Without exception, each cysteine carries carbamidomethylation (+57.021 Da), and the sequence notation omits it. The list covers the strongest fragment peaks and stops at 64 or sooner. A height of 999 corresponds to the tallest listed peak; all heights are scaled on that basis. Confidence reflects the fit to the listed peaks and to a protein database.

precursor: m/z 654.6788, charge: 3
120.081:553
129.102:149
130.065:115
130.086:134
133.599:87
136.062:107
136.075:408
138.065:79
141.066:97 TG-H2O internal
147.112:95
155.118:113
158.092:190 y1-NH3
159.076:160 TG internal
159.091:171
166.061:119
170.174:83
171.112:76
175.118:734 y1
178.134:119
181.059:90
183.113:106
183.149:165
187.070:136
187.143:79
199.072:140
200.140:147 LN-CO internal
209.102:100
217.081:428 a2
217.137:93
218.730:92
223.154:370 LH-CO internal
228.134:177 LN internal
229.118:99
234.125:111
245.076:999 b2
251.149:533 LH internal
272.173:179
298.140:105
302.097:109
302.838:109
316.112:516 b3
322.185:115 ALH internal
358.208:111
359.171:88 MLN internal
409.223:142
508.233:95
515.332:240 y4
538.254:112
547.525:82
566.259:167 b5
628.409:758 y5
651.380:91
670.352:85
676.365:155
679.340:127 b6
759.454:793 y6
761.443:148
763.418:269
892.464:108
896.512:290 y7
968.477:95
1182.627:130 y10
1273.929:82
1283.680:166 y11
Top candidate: DEALHLTGTQHMLNLLR
Est. probability: 0.99
Next best: nothing close
Mods: none; Elemental formula: C84H140N26O26S; Precursor error: -0.4 ppm; Matched intensity: 56%; Protein: ribonucleoside-diphosphate reductase (nrdB, B4EZ32); Protein positions: 238-254; Protein's organism: Proteus mirabilis; Measured neutral mass: 1961.015 Da

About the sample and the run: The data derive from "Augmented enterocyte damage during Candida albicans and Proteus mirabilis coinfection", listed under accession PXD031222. Species in the dataset: Candida albicans and Proteus mirabilis HI4320. Recorded for this sample: strain: HI4320; medium: KBM cell culture medium; treatment: none (unconditioned medium); time: 5 h. enzyme=trypsin. Source instrument: Q Exactive HF.